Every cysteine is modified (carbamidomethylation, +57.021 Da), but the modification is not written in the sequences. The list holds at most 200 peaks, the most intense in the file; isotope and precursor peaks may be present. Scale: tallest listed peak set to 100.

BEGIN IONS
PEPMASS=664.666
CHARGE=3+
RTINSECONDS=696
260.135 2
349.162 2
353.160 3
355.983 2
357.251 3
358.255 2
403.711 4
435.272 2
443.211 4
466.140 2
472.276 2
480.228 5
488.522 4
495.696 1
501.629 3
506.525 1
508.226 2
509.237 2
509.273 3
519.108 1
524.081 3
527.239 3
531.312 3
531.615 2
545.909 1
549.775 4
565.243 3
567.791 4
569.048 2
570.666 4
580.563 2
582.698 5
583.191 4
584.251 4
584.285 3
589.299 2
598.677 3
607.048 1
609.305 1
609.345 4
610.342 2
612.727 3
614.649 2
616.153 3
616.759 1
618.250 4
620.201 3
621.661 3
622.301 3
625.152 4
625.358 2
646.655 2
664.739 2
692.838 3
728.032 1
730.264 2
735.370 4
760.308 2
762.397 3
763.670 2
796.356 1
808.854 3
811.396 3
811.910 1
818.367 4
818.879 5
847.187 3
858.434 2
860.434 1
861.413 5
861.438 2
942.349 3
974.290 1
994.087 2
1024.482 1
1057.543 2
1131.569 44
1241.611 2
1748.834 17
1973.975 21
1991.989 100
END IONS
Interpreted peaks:
mz,ion
357.25,y3+
472.28,y4+
609.35,y5+
861.41,y7+
508.23,b6+
565.24,b7+
860.43,b10+
1131.57,b12+
818.37,b16++
1748.83,b17+
353.16,b5-H2O+
480.23,a6+
1991.99,precursor+
Leading candidate: GGGQAHGPVVRN[Deamidated]HDHDLPK
Confidence in the match: 90%
Alternatives: none found
Mods: deamidation on N12; Formula: C84H130N30O27; Protein match: Large ribosomal subunit protein uL4 (rplD, Q57CQ9); Taxon: Brucella abortus; Measured neutral mass: 1990.976 Da; Order not fixed by the main ion series: G1-H6, P8-V10, R11-N12, H13-D14, P18-K19

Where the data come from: The sample derives from Brucella abortus. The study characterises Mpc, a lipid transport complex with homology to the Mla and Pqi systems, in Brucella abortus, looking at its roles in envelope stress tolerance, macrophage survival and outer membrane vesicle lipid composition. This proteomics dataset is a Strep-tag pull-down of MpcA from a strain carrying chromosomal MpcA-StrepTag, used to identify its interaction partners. Experimental condition: material: cell lysate; extract: Strep-tag affinity pull-down of MpcA (MagStrep XT beads). Digestion protease: trypsin. Recorded on timsTOF Pro.